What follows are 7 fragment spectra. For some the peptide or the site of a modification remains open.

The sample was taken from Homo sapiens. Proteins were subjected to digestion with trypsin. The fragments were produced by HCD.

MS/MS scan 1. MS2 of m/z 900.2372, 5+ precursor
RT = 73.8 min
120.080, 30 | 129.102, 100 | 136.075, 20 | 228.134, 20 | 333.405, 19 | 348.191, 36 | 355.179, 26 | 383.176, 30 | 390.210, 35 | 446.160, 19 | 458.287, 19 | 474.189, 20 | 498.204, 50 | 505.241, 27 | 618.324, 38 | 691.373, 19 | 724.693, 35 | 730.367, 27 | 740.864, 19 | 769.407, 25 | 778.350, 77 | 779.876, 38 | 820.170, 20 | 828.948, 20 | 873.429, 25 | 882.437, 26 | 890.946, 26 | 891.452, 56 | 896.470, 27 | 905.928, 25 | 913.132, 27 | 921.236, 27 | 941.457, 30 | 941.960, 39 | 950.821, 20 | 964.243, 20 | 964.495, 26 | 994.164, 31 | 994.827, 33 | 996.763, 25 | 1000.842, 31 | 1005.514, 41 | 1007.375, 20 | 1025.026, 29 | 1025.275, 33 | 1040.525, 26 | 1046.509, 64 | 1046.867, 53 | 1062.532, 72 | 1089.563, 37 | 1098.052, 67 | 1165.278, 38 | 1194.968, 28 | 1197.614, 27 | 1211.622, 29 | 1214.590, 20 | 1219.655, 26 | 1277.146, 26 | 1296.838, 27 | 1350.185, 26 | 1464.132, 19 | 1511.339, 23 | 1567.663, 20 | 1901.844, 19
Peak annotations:
y3 +NTR: 390.210
y4 +D: 505.241
y5 +L: 618.324
y6 +C[+57.0215]: 778.350
y7 +L: 891.452
y14²⁺: 905.928
y15²⁺ +A: 941.457
y16²⁺ +K: 1005.514
y17²⁺ +N: 1062.532
y18²⁺ +A: 1098.052
y20²⁺ +NL: 1211.622
b25³⁺: 896.470
y7-H2O: 873.429
b14-H2O²⁺: 740.864
Imm-F: 120.080
Imm-Y: 136.075
y15²⁺ iso1: 941.960
Ranked matches:
  C[+57.0215]LKDGAGDVAFVKHSTIFENLANKADRDQYELLC[+57.0215]LDNTR, tentative, 60%
  something else, tentative, 40%
Observed mass: 4496.150 Da

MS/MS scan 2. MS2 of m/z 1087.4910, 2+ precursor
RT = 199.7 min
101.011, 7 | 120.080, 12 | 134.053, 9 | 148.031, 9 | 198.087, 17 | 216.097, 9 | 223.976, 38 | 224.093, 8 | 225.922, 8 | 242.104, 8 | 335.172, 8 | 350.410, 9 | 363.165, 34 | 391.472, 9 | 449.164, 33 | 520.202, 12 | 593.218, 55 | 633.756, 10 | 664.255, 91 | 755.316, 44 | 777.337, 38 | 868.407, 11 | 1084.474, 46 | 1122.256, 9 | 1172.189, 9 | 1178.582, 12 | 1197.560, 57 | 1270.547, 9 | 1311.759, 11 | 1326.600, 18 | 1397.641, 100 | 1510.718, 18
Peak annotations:
y6: 755.316
y7 +L: 868.407
y9 +DT: 1084.474
y10 +L: 1197.560
y11 +E: 1326.600
y12 +A: 1397.641
y13 +I: 1510.718
b2 +[+43.0058]-TA: 216.097
b3 +F: 363.165
b5 +DD: 593.218
b6 +A: 664.255
b7 +I: 777.337
b2-H2O: 198.087
a3: 335.172
AFDD internal: 449.164
Imm-F: 120.080
Ranked matches:
  [+43.0058]-TAFDDAIAELDTLNEDSYK, firm, 99%
Chemical formula: C93H140N22O38; Error: -1.1 ppm; Observed mass: 2172.967 Da

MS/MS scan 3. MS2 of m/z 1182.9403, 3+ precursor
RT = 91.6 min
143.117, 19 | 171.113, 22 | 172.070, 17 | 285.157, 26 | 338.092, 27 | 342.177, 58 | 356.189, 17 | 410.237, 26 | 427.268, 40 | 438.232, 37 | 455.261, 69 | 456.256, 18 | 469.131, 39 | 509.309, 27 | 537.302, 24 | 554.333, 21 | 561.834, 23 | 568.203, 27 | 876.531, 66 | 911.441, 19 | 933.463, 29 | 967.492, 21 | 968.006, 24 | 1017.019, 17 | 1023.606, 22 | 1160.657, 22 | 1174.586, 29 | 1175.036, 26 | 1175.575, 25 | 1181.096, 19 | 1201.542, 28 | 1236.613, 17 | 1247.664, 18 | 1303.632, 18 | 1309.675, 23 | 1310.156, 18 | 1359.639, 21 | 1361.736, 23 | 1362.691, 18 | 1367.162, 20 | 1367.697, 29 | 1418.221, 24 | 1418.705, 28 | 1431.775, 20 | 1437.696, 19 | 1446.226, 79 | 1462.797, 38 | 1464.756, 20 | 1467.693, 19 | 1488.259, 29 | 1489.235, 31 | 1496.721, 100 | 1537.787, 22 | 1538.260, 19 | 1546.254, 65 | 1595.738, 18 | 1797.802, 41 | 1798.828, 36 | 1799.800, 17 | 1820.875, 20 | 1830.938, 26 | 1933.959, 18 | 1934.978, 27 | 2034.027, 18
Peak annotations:
y8: 876.531
y9 +F: 1023.606
y10 +H: 1160.657
y17: 1933.959
y17²⁺: 967.492
y18²⁺ +V: 1017.019
y23²⁺: 1309.675
y24²⁺ +D: 1367.162
y26²⁺ +GT: 1446.226
y27²⁺ +T: 1496.721
y28²⁺ +V: 1546.254
b2 +AV: 171.113
b4 +GN: 342.177
b5 +I: 455.261
b6 +V: 554.333
y26-NH3²⁺: 1437.696
y27-NH3²⁺: 1488.259
y28-NH3²⁺: 1537.787
b5-NH3: 438.232
b6-NH3: 537.302
b10-NH3: 911.441
b28-NH3²⁺: 1467.693
a2: 143.117
a5: 427.268
GN internal: 172.070
GNI internal: 285.157
y17 iso1: 1934.978
Ranked matches:
  AVGNIVTGTDEQTQVVLNC[+57.0215]DALSHFPALLTHPK via the M+1 peak, good, 90%
Chemical formula: C155H249N43O50S; Observed mass: 3545.799 Da (M+1 peak)

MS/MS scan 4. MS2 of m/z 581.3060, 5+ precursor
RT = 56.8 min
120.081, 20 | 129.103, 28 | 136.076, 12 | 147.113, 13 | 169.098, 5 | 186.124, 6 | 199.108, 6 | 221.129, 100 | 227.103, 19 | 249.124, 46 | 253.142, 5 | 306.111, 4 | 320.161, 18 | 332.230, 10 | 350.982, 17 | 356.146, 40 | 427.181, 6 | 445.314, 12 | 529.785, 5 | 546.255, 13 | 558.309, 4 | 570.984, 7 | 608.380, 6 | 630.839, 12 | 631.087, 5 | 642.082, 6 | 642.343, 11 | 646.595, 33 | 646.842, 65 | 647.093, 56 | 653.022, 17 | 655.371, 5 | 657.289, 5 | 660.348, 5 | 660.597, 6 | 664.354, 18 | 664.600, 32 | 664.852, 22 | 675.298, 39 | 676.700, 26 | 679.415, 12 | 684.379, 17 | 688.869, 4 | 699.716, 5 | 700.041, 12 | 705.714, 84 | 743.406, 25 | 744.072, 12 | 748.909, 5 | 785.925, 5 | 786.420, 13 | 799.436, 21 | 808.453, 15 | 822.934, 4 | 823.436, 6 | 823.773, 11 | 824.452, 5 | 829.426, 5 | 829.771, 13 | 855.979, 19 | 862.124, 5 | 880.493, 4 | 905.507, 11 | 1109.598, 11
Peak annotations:
y1 +K: 147.113
y3 +GK: 332.230
y4 +L: 445.314
y5 +Y: 608.380
y6 +A: 679.415
y7 +E: 808.453
y10 +ETA: 1109.598
y13²⁺ +KMK: 748.909
y14²⁺ +T: 799.436
y15²⁺ +L: 855.979
y15³⁺: 570.984
y16²⁺ +V: 905.507
y17³⁺ +M[+15.9949]: 653.022
y18³⁺ +A: 676.700
y19³⁺ +S: 705.714
y20³⁺ +I: 743.406
y21³⁺ +E: 786.420
y22³⁺ +E: 829.426
b2 +TF: 249.124
b3 +A: 320.161
b5 +PE: 546.255
b6 +E: 675.298
y1-H2O: 129.103
b6-H2O: 657.289
a2: 221.129
AP internal: 169.098
GK internal: 186.124
PE-CO internal: 199.108
PE internal: 227.103
SAM[+15.9949] internal: 306.111
PEE internal: 356.146
APEE internal: 427.181
Imm-F: 120.081
Imm-Y: 136.076
Ranked matches:
  TFAPEEISAM[+15.9949]VLTKMKETAEAYLGKK, firm, 99%
Chemical formula: C129H212N30O41S2; Error: +2.4 ppm; Observed mass: 2901.494 Da

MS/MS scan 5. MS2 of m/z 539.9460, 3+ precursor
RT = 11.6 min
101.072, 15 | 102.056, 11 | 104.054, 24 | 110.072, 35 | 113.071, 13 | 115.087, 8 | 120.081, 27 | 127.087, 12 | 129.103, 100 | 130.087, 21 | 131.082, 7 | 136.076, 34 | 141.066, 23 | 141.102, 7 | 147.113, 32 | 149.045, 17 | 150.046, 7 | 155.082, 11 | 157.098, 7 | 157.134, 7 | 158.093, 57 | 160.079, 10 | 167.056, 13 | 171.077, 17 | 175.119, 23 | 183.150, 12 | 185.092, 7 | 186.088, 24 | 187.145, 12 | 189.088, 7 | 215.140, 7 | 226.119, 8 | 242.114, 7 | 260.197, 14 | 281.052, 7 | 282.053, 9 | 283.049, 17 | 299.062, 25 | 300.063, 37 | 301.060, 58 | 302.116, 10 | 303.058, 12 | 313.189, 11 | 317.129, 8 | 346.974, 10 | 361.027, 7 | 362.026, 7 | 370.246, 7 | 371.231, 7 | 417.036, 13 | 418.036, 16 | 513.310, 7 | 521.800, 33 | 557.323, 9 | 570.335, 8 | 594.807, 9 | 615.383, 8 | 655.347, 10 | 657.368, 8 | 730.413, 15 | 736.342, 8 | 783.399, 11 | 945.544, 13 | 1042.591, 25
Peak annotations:
y1 +K: 147.113
y2 +L: 260.197
y5 +QVQ: 615.383
y6 +D: 730.413
y8 +SK: 945.544
y9 +P: 1042.591
y9²⁺: 521.800
y10²⁺ +A: 557.323
b2 +NA: 186.088
b3 +M: 317.129
y1-H2O: 129.103
y1-NH3: 130.087
y3-H2O: 370.246
y3-NH3: 371.231
a2: 158.093
PSK internal: 313.189
PSKDQV internal: 655.347
Imm-Q: 101.072
Imm-M: 104.054
Ranked matches:
  NAMTSAPSKDQVQLK, firm, 99%
Chemical formula: C67H116N20O24S; Error: -1.9 ppm; Observed mass: 1616.816 Da

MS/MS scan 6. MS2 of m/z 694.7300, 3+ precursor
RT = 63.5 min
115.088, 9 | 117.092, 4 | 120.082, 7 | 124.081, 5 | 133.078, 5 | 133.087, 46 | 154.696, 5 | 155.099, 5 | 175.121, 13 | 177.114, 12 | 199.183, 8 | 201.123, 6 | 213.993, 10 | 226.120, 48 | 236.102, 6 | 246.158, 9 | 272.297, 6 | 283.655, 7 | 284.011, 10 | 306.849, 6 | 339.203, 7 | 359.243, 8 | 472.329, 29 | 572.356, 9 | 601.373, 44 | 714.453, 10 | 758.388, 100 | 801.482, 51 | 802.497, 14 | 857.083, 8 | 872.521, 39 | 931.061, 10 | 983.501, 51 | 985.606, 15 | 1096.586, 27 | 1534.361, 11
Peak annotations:
y1 +R: 175.121
y2 +A: 246.158
y3 +L: 359.243
y4 +L: 472.329
y5 +E: 601.373
y6 +I: 714.453
y7 +S: 801.482
y8 +A: 872.521
y9 +L: 985.606
b6: 758.388
b8 +PQ: 983.501
b9 +I: 1096.586
SI internal: 201.123
PQ internal: 226.120
PQI internal: 339.203
Imm-F: 120.082
Ranked matches:
  DERPLFPQILASIELLAR via the M+1 peak, good, 90%
Chemical formula: C95H157N25O27; Observed mass: 2081.168 Da (M+1 peak)

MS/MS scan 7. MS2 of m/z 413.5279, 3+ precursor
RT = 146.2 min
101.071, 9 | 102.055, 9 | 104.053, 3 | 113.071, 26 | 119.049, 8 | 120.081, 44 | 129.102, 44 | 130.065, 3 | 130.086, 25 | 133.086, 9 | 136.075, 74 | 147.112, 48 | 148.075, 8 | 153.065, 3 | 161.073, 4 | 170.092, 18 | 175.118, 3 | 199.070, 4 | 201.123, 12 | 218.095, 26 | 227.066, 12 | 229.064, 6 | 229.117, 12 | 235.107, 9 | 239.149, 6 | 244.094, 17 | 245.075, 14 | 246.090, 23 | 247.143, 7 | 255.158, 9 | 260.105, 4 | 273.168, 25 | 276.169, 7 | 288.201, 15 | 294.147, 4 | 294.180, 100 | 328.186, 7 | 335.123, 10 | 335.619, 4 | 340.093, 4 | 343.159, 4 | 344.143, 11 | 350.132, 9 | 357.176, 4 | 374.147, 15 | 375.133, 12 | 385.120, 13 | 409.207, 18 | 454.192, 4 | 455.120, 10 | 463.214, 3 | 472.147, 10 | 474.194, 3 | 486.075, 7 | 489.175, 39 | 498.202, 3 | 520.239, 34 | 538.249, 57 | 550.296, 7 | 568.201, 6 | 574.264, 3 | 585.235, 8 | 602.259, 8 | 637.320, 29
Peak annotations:
y1 +K: 147.112
y2 +F: 294.180
y3 +D: 409.207
y4 +E: 538.249
y5 +V: 637.320
b2 +NM: 246.090
b3 +Q: 374.147
b4 +D: 489.175
b5 +L: 602.259
y1-H2O: 129.102
y1-NH3: 130.086
y2-H2O: 276.169
y4-H2O: 520.239
b2-NH3: 229.064
b4-NH3: 472.147
b5-NH3: 585.235
a2: 218.095
a5: 574.264
DL-CO internal: 201.123
ED-H2O internal: 227.066
DL internal: 229.117
QD internal: 244.094
ED internal: 245.075
MQ internal: 260.105
DLV internal: 328.186
VED internal: 344.143
QDL internal: 357.176
MQD internal: 375.133
Imm-Q: 101.071
Imm-E: 102.055
Imm-M: 104.053
Imm-F: 120.081
Ranked matches:
  NMQDLVEDFK, firm, 99%
Chemical formula: C53H83N13O19S; Error: -2.4 ppm; Observed mass: 1237.562 Da